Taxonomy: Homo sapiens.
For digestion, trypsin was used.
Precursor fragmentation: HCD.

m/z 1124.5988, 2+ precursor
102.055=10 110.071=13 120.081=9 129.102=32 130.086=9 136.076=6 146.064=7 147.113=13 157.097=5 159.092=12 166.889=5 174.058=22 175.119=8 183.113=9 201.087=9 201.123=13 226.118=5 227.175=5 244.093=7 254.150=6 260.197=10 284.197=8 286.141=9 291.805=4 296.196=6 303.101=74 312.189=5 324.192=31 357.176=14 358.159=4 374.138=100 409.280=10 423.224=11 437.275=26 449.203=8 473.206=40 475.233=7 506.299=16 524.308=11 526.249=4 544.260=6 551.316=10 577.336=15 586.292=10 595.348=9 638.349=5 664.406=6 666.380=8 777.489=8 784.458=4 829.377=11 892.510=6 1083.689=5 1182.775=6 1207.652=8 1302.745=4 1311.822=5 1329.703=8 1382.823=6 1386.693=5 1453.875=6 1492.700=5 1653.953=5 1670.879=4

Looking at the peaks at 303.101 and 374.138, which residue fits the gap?
The peaks are 71.037 apart, matching alanine (A) with residue mass 71.037.

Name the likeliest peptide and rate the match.
(+42.01)-MEAVLNELVSVEDLLKFEK
Certainty: 0.99

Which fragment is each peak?
102.055 is imm E, 120.081 is imm F, 129.102 is y1-H2O+, 130.086 is y1-NH3+, 146.064 is a1+, 147.113 is y1+, 174.058 is b1+, 201.087 is int. EA, 227.175 is int. LL, 244.093 is int. NE, 284.197 is int. AVL, 303.101 is b2+, 357.176 is int. LNE, 358.159 is int. EDL, 374.138 is b3+, 423.224 is y3+, 473.206 is b4+, 551.316 is y4+, 586.292 is b5+, 664.406 is y5+, 777.489 is y6+, 829.377 is b7+, 892.510 is y7+, 1207.652 is y10+

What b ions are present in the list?
b1, b2, b3, b4, b5 and b7.

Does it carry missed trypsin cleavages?
Number missed: 1, directly after K16.